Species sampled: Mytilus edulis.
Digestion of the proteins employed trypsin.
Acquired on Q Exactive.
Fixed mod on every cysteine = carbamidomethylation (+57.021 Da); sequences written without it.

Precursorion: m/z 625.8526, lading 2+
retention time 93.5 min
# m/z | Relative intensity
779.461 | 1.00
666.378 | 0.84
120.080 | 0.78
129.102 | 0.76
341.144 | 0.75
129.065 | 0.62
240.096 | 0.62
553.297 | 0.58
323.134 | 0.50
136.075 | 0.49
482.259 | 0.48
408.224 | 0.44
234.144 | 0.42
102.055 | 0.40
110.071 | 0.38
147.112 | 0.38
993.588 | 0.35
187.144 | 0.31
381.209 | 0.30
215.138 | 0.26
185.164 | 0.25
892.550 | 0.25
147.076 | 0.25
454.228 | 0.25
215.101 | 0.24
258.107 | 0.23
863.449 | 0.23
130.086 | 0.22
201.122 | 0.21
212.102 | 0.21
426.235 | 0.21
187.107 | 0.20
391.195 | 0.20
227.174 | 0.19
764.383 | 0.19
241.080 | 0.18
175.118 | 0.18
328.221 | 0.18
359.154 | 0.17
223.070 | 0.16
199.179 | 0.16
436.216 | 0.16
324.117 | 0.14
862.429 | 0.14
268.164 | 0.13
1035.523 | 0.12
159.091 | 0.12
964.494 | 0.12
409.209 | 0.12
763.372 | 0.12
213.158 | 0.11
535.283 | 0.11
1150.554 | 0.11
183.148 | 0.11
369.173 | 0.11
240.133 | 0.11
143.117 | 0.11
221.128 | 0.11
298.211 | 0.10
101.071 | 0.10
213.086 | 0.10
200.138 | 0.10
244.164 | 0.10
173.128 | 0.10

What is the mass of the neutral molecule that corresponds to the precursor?
Neutral mass = 2 × (m/z − 1.00728) = 1249.691 Da.

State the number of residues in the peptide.
Residue count: 11.

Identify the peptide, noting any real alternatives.
EQTIILATFSK
Reliability: 99%

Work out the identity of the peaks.
y7: 779.461
y6: 666.378
imm. F: 120.080
y1-H2O: 129.102
b3-H2O: 341.144
b2-H2O: 240.096
y5: 553.297
y4: 482.259
y2: 234.144
a1: 102.055
y1: 147.112
y9: 993.588
internal TI-CO: 187.144
y3: 381.209
internal TI: 215.138
y8: 892.550
b4-H2O: 454.228
b2: 258.107
y1-NH3: 130.086
internal II: 227.174
b2-NH3: 241.080
internal TII: 328.221
b3: 359.154
internal II-CO: 199.179
y5-H2O: 535.283
internal ILA: 298.211
imm. Q: 101.071

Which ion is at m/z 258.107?
Ion: b2. m/z: 258.107. Corresponds to the first 2 residues (EQ), charge 1+.

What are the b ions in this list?
b2 and b3.

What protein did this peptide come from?
ABCD3 (MEDL_44810, A0A8S3TEX9), residues 331 to 341.

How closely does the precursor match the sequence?
With a calculated m/z of 625.8532, the error comes to -0.9 ppm.